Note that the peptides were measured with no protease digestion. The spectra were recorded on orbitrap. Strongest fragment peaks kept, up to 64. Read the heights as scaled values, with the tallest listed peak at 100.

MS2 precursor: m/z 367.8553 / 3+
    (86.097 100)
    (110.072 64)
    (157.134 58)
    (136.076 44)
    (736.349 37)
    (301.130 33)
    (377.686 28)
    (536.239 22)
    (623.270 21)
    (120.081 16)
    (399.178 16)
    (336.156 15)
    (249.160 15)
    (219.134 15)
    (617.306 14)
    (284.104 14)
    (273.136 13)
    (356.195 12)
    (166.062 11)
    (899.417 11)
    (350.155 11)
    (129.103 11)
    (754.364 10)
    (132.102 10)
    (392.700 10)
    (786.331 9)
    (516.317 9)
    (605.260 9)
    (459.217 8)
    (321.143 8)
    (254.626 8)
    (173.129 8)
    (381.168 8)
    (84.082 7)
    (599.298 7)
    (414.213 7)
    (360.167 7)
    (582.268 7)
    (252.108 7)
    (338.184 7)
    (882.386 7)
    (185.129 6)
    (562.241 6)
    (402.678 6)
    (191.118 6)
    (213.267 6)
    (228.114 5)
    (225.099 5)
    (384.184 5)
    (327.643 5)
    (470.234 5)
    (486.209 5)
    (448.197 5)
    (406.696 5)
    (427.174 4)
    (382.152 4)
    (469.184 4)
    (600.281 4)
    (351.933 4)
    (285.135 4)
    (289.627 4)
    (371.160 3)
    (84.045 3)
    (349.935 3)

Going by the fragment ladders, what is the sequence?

Precursor (3+) at m/z 367.8553: neutral mass 1100.544 Da.

Stepping through the y ions from the C-terminus, beginning from water plus a proton (19.018):
y1 132.102: +113.084 = L/I
y2 219.134: +87.032 = S
y3 356.195: +137.061 = H
y4 470.234: +114.039 = N
y5 617.306: +147.072 = F
y6 754.364: +137.058 = H
From the final y ion to the whole peptide (MH+): 347.19 = an open gap

Result: [347.19]HFNHSL, incomplete where a mass is shown. Leu and Ile weigh the same, so both are written L.

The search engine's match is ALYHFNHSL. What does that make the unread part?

ALY weighs 347.185, for the gap of 347.19.
Calculated mass 1100.540 Da; observed 1100.544 Da.

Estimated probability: 99%
Annotation:
132.102	y1 +L
219.134	y2 +S
356.195	y3 +H
470.234	y4 +N
617.306	y5 +F
754.364	y6 +H
377.686	y6++
459.217	y7++ +Y
185.129	b2 +AL
338.184	y3-H2O
599.298	y5-H2O
600.281	y5-NH3
736.349	y6-H2O
899.417	y7-H2O
157.134	a2
225.099	int HS
252.108	int NH
273.136	int YH-CO
285.135	int HF
301.130	int YH
399.178	int HFN
414.213	int LYH
448.197	int YHF
486.209	int FNHS
536.239	int HFNH
562.241	int YHFN
86.097	L/I immonium
110.072	H immonium
120.081	F immonium
136.076	Y immonium